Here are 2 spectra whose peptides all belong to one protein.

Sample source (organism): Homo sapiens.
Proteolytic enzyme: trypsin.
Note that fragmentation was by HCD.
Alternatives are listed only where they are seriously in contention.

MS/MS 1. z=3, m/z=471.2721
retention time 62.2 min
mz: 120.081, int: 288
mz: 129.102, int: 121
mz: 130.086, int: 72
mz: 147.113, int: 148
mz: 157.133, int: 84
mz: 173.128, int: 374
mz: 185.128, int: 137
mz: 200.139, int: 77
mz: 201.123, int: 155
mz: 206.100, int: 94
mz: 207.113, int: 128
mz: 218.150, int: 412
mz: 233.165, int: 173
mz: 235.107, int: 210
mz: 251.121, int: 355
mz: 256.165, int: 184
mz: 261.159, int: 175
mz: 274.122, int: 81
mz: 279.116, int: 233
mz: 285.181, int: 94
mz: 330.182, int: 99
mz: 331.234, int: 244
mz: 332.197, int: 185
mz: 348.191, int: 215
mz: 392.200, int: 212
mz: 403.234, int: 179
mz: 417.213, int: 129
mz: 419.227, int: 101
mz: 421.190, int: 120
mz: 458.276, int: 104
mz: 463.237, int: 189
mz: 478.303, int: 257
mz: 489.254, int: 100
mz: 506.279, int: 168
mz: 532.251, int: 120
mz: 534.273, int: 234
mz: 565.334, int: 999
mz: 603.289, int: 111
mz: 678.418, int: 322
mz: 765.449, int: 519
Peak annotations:
m/z 147.11: y(1) +K
m/z 218.15: y(2) +A
m/z 331.23: y(3) +I
m/z 478.30: y(4) +F
m/z 565.33: y(5) +S
m/z 678.42: y(6) +L
m/z 765.45: y(7) +S
m/z 279.12: b(2) +MF
m/z 392.20: b(3) +L
m/z 463.24: b(4) +A
m/z 534.27: b(5) +A
m/z 129.10: y(1)-H2O
m/z 130.09: y(1)-NH3
m/z 200.14: y(2)-H2O
m/z 201.12: y(2)-NH3
m/z 251.12: a(2)
m/z 506.28: a(5)
m/z 157.13: int. LA-CO
m/z 185.13: int. LA
m/z 207.11: int. SF-CO
m/z 233.17: int. FL-CO
m/z 235.11: int. SF
m/z 256.17: int. LAA
m/z 261.16: int. FL
m/z 330.18: int. LSF-H2O
m/z 332.20: int. FLA
m/z 348.19: int. LSF
m/z 403.23: int. FLAA
m/z 419.23: int. SFIA
m/z 120.08: immonium F
Proposed peptide: MFLAALSLSFIAK
Estimated confidence: almost certain

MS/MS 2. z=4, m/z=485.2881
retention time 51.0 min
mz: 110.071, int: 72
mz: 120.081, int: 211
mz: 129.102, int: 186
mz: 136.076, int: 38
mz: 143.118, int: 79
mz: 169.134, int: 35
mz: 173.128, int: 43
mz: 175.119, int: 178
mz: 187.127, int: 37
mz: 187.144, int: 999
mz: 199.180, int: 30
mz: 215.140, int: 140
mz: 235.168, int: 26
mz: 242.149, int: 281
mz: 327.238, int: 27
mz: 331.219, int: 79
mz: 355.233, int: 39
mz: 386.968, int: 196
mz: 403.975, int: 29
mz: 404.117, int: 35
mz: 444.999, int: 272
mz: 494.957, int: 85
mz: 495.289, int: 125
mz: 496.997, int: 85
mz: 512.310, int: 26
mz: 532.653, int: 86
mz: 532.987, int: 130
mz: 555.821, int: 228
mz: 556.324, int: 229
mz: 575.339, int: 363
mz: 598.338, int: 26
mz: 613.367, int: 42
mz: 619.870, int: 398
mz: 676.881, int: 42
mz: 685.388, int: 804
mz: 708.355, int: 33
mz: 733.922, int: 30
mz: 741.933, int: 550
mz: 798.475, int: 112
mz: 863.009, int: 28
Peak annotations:
m/z 175.12: y(1) +R
m/z 331.22: y(2) +R
m/z 512.31: y(8)^2
m/z 555.82: y(9)^2 +S
m/z 619.87: y(10)^2 +K
m/z 685.39: y(11)^2 +M
m/z 741.93: y(12)^2 +I
m/z 494.96: y(12)^3
m/z 798.48: y(13)^2 +I
m/z 532.65: y(13)^3
m/z 575.34: y(15)^3 +GA
m/z 215.14: b(2) +TL
m/z 676.88: y(11)-NH3^2
m/z 187.14: a(2)
m/z 242.15: int. LGA
m/z 355.23: int. LGAI
m/z 110.07: immonium H
m/z 495.29: y(12)^3+i
m/z 532.99: y(13)^3+i
m/z 556.32: y(9)^2+i
Proposed peptide: TLGAIIMKSSIIHIERR
Estimated confidence: almost certain

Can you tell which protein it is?
Solute carrier organic anion transporter family member 1B1 (SLCO1B1, Q9Y6L6).

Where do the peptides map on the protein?
MFLAALSLSFIAK (29-41), TLGAIIMKSSIIHIERR (42-58).

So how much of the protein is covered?
They cover 30 of 691 residues (4%).